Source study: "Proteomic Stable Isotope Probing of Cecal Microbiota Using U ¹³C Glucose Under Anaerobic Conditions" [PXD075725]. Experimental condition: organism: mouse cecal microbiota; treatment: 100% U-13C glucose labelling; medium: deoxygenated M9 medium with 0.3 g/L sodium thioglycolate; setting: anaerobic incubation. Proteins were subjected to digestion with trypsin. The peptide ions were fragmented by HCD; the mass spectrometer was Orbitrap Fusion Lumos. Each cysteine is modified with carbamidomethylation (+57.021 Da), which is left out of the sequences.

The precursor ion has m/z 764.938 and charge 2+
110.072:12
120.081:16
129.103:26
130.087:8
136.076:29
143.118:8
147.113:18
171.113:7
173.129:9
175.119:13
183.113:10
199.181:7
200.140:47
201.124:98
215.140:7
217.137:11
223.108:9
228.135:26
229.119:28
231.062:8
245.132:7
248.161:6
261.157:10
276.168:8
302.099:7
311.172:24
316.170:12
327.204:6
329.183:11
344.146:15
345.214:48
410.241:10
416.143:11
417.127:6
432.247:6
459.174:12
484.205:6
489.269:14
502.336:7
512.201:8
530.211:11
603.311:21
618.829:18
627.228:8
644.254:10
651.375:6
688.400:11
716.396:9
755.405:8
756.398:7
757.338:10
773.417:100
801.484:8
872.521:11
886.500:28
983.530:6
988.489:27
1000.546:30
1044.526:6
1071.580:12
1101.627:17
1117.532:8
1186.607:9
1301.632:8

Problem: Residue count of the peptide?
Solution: Peptide length = 14 residues.

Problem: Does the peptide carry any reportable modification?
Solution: None.

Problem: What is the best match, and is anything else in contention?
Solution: {"NITVTQAIADKINK": 0.99}

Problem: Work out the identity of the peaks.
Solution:
ion	m/z
y1	147.113
y2	261.157
y4	502.336
y6	688.400
y7	801.484
y8	872.521
y10	1101.627
y12^2	651.375
b2	228.135
b3	329.183
y1-18	129.103
y1-17	130.087
b3-18	311.172
b4-18	410.241
a2	200.140
Probable second peptide in the scan: DLDDANIGLNGSPTK [z=2] - b2 229.119, y2 248.161, b3 344.146, y3 345.214, y4 432.247, b4 459.174, y5 489.269, b5 530.211, y6 603.311, b6 644.254, y7 716.396, b7 757.338, y8 773.417, y9 886.500, y10 1000.546, y11 1071.580, y12 1186.607, y13 1301.632